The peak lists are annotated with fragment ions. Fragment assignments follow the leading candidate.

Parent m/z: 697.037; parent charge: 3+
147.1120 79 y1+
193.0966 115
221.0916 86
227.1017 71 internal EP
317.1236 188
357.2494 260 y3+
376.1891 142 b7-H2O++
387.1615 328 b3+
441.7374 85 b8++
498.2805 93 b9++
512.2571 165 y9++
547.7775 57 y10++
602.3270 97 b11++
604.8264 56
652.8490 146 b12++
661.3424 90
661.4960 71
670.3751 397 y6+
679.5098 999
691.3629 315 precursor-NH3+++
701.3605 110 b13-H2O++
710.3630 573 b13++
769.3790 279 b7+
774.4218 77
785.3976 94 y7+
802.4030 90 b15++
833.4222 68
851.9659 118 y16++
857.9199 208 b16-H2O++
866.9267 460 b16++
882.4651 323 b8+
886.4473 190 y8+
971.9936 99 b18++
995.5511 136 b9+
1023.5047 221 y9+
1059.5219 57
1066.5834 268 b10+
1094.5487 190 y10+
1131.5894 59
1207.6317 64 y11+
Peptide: RDDPLTAIIAHTDPSEPLK 0.99
Modifications: none
Molecular formula: C91H149N25O31
Calculated mass: 2088.0851 Da
Explained intensity: 75%
Bond coverage: 11 of 18
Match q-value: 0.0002
Order not fixed by the main ion series: R1-D3, P4-A7, P14-S15, P17-L18

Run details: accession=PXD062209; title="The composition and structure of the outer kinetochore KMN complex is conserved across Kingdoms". The sample was obtained from Arabidopsis thaliana. Experimental condition: material: cell suspension culture; extract: GSrhino affinity purification, on-bead digest. Proteolytic enzyme: trypsin. For these measurements the instrument was Q Exactive.